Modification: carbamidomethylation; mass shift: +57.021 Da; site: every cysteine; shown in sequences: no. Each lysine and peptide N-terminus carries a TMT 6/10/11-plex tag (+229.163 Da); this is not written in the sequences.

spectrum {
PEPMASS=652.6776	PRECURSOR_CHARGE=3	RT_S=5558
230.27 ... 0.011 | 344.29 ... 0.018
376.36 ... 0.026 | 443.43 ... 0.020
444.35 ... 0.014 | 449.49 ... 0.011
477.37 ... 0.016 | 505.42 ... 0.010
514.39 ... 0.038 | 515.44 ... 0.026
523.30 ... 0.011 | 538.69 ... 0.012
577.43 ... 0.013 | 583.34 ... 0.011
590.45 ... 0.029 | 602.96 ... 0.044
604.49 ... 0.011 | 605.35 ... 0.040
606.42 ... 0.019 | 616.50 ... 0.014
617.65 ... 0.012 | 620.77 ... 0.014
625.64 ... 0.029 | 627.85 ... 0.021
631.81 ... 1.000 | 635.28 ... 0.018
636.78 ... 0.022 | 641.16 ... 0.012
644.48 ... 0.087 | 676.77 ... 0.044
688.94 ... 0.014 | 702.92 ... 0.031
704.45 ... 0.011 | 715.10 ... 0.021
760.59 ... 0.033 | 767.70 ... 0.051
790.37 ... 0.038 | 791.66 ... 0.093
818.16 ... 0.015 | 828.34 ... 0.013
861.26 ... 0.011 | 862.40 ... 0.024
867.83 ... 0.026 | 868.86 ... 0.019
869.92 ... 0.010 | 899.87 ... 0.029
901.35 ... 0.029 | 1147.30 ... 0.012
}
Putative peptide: MEDIKESIETM[Oxidation]R, 70%; or none of these, 30%
Neutral mass: 1955.011 Da
Fragment assignments: 602.96: b6²⁺; 605.35: b3; 606.42: b3 isotope; 676.77: y9²⁺; 702.92: b8²⁺; 767.70: b9²⁺

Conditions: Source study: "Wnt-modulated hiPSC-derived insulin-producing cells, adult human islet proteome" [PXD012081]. The sample material stems from Homo sapiens. Experimental condition: run type: fraction series; material: hiPSC-derived pancreatic endocrine cells and adult pancreatic islets (mixed in TMT pool); extract: basic pH reversed-phase peptide fraction. Digestion protease: trypsin. The spectra come from Orbitrap Fusion, and fragmentation was by CID. Fragments were measured at unit resolution, so match them within 0.5 m/z.